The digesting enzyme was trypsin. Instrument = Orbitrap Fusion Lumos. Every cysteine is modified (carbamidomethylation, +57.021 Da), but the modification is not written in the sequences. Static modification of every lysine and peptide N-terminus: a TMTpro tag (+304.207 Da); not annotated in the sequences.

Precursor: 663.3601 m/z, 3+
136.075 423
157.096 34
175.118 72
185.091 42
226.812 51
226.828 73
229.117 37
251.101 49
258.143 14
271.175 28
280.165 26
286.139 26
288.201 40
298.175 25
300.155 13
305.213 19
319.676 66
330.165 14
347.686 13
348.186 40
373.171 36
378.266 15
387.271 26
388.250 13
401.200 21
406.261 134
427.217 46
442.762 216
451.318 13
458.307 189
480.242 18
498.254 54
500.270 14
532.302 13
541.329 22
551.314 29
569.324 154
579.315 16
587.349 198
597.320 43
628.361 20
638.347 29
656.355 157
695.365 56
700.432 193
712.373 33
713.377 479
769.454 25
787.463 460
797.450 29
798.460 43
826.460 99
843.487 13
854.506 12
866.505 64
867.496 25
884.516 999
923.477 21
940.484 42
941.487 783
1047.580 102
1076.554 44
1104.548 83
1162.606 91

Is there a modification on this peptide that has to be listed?
No modification to report.

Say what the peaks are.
{"y8": 884.516, "b6": 941.487, "b4": 713.377, "y7": 787.463, "imm. Y": 136.075, "y8²⁺": 442.762, "y5": 587.349, "y6": 700.432, "y4": 458.307, "b3": 656.355, "b2": 569.324, "b1": 406.261, "y9": 1047.580, "b5": 826.460, "y10": 1162.606, "b7": 1104.548, "y1": 175.118, "y8-H2O": 866.505, "b4-H2O": 695.365, "int(PSLEA)": 498.254, "int(YS)": 251.101, "int(PSLE)": 427.217, "a7": 1076.554, "int(PSLEAV)": 597.320, "a5": 798.460, "int(PS)": 185.091, "y2": 288.201, "int(LD)": 229.117, "int(SGLD)": 373.171, "int(PS-CO)": 157.096, "b2-H2O": 551.314, "y11²⁺": 638.347, "y2-NH3": 271.175, "y3": 387.271, "int(GLD)": 286.139, "int(PSL-H2O)": 280.165, "y7-H2O": 769.454, "y8-NH3": 867.496, "int(PSL)": 298.175, "a2": 541.329, "b6-H2O": 923.477, "int(SLEA)": 401.200, "a3": 628.361, "whole tag": 305.213, "a1": 378.266, "int(SLE)": 330.165, "int(SGL)": 258.143, "int(EAV)": 300.155}

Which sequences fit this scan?
TYSGLDYPSLEAVIR
Est. probability: 99%
Lower-ranked matches: none in contention

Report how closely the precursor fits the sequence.
Compared with the calculated m/z (663.3602), the error amounts to -0.1 ppm.

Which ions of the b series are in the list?
b1, b2, b3, b4, b5, b6 and b7.